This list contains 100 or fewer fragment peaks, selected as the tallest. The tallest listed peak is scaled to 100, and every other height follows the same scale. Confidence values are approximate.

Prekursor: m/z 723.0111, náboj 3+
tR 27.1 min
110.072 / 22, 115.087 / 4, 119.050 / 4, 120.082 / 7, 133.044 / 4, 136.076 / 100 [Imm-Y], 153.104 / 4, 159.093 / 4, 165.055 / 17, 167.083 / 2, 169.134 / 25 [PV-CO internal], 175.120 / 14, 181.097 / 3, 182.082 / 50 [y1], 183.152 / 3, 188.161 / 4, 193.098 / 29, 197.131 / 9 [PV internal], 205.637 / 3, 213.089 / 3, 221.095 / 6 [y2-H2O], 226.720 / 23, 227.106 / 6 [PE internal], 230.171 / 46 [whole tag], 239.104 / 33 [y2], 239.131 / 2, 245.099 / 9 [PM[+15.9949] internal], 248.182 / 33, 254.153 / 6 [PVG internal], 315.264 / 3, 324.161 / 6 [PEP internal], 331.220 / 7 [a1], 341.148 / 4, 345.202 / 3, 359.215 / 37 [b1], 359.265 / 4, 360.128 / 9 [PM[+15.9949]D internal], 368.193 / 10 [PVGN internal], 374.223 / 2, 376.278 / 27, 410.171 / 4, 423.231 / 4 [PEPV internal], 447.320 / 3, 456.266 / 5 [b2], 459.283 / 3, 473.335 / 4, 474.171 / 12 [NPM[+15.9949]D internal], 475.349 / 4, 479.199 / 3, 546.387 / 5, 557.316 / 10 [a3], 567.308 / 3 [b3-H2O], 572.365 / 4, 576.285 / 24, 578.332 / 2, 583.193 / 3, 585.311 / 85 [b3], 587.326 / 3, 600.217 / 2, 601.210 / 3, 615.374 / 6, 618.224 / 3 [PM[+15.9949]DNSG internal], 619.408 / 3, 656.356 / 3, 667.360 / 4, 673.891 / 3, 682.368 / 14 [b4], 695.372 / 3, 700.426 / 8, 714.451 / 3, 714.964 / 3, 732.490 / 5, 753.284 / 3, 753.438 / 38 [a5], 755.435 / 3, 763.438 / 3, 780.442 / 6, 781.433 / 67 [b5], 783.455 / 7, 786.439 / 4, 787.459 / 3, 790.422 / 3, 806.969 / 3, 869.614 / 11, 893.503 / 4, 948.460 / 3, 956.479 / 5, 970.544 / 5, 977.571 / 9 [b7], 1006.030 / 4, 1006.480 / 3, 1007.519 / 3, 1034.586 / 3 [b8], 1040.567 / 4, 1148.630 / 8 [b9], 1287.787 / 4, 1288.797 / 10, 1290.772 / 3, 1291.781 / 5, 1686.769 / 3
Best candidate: [+229.1629]-EPEPVPVGNPM[+15.9949]DNSGYGY 99%
Formula: C92[13C]4H140N21[15N]O33S
Precursor error: +15.5 ppm
Share of listed intensity explained: 59%
Backbone bonds with an ion: 10 of 17
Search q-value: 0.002
Organism: Arabidopsis thaliana
Precursor neutral mass: 2166.011 Da
Likely co-fragmented peptide: [+229.1629]-TQIQPQDVHLIYVTER [z=3] - y1 = 175.12; b2 = 459.28; b3 = 572.37; b4 = 700.43; y7 = 893.50; b7 = 1040.57

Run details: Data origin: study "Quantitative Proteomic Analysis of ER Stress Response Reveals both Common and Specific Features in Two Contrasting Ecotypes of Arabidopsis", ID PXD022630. organism=Arabidopsis thaliana. The protein sample was treated with trypsin for digestion. Data were collected with HCD fragmentation on Q Exactive.